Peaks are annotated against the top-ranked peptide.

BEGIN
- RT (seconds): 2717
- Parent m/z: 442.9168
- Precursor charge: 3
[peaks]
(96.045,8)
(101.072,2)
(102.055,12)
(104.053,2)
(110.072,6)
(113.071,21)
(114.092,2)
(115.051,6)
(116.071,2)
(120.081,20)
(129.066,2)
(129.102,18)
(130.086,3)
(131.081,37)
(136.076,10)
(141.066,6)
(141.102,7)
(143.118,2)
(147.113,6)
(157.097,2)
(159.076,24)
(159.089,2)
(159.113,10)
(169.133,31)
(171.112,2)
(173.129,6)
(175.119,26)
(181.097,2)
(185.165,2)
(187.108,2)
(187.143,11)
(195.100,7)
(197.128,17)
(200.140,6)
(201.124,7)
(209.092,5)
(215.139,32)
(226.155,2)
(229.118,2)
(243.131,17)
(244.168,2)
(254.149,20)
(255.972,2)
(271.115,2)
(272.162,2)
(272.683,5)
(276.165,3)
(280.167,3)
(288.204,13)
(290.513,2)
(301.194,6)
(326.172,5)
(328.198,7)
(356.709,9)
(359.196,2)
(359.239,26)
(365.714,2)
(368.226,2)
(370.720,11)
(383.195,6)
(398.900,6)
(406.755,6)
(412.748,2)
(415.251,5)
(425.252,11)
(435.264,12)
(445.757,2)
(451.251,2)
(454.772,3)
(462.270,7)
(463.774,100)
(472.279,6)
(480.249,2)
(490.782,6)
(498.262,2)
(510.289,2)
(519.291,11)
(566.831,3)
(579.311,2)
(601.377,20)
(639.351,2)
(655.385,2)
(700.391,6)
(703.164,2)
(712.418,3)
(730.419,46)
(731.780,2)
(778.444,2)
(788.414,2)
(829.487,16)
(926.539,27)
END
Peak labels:
175.12: y1 +R
288.20: y2 +L
359.24: y3 +A
601.38: y4 +K[+114.0429]
301.19: y4++
730.42: y5 +E
365.71: y5++
829.49: y6 +V
415.25: y6++
926.54: y7 +P
463.77: y7++
159.08: b2 +GT
272.16: b3 +L
356.71: y5-H2O++
454.77: y7-H2O++
519.29: y8-H2O++
141.07: b2-H2O
254.15: b3-H2O
383.20: b4-H2O
480.25: b5-H2O
579.31: b6-H2O
131.08: a2
244.17: a3
169.13: int(PV-CO)
187.14: int(TL-CO)
197.13: int(PV)
201.12: int(VE-CO)
215.14: int(TL)
229.12: int(VE)
243.13: int(LE)
326.17: int(EPV)
102.06: Imm-E
Ranked matches:
  GTLEPVEK[+114.0429]ALR: confident
Molecular formula: C57H99N17O19
Calculated monoisotopic mass: 1325.7303 Da
Error: -1.3 ppm
Share of listed intensity explained: 66%
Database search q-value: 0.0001
Observed mass: 1325.729 Da
Residues whose order the peaks leave open: G1-T2

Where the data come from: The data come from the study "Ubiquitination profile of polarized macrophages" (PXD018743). Taxonomy: Mus musculus. Sample details: material: macrophages; treatment: lipopolysaccharide; extract: K-ε-GG ubiquitin remnant peptide enrichment. Proteins were cut into peptides with trypsin. MS2 spectra: HCD, acquired on Q Exactive.